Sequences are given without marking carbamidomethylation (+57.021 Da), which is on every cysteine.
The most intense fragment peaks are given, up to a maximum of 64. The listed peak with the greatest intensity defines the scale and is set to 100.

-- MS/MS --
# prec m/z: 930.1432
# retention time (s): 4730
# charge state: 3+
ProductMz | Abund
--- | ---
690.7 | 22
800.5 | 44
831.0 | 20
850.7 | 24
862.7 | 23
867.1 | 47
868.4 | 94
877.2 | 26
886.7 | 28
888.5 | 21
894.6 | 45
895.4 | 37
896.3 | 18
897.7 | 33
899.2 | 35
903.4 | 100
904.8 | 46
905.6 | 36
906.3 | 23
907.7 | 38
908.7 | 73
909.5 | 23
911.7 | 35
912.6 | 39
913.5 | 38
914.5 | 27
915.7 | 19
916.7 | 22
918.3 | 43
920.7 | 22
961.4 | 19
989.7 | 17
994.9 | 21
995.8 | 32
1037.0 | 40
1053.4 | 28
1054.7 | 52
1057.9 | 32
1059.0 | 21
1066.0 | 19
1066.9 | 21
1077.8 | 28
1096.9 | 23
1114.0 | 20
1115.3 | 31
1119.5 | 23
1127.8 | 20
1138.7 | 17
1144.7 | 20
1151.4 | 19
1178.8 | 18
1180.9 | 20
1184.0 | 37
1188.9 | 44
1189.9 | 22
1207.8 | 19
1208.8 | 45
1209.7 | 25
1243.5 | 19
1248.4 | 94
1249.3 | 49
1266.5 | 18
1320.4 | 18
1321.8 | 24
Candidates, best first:
#1 VSLLFDHLEPEELSEHLTYLEFK	0.99
Modified residues: none | Molecular formula: C130H194N28O40 | Calculated monoisotopic mass: 2787.4007 Da | Matched intensity: 25% | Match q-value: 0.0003 | Source protein: RAS guanyl-releasing protein 1 (Rasgrp1, Q9Z1S3) | Species: Mus musculus | Neutral mass: 2787.408 Da
Marked peaks: y(6) 800.5, y(10) 1266.5, y(11)^2+ 690.7, y(17)^2+ 1057.9, y(18)^2+ 1115.3, y(19)^2+ 1188.9, b(9) 1054.7, b(17)^2+ 994.9, b(20)^2+ 1184.0, b(21)^2+ 1248.4, b(22)^2+ 1321.8, y(14)^2+ or y(21)^3+ 868.4

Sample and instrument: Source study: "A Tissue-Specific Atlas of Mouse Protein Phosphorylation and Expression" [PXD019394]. The sample derives from Mus musculus. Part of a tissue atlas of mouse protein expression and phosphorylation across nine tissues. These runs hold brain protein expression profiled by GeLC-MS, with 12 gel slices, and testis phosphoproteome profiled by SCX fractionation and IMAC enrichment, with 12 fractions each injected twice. Recorded for this sample: run type: fraction series; material: brain; extract: whole proteome, in-gel tryptic digest; fraction: 6. Protease used: trypsin. Instrument: LTQ Orbitrap, CID. Expect fragment mass errors of up to 0.5 m/z.